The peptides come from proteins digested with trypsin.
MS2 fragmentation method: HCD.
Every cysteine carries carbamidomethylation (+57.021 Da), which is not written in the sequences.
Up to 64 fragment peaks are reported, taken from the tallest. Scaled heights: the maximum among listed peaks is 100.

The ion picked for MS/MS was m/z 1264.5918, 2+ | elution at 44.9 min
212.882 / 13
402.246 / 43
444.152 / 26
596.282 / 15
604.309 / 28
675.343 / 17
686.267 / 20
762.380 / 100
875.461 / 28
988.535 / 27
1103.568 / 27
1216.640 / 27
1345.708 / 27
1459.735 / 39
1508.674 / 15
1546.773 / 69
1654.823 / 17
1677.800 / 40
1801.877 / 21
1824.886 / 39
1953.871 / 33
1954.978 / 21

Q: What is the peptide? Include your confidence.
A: {"EMNSLEFMSNEIDLISASDLGGR": "99%"}

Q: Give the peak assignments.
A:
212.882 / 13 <unassigned>
402.246 / 43 <y4>
444.152 / 26 <b4-H2O>
596.282 / 15 <unassigned>
604.309 / 28 <y6>
675.343 / 17 <y7>
686.267 / 20 <unassigned>
762.380 / 100 <y8>
875.461 / 28 <y9>
988.535 / 27 <y10>
1103.568 / 27 <y11>
1216.640 / 27 <y12>
1345.708 / 27 <y13>
1459.735 / 39 <y14>
1508.674 / 15 <unassigned>
1546.773 / 69 <y15>
1654.823 / 17 <unassigned>
1677.800 / 40 <y16>
1801.877 / 21 <unassigned>
1824.886 / 39 <y17>
1953.871 / 33 <unassigned>
1954.978 / 21 <unassigned>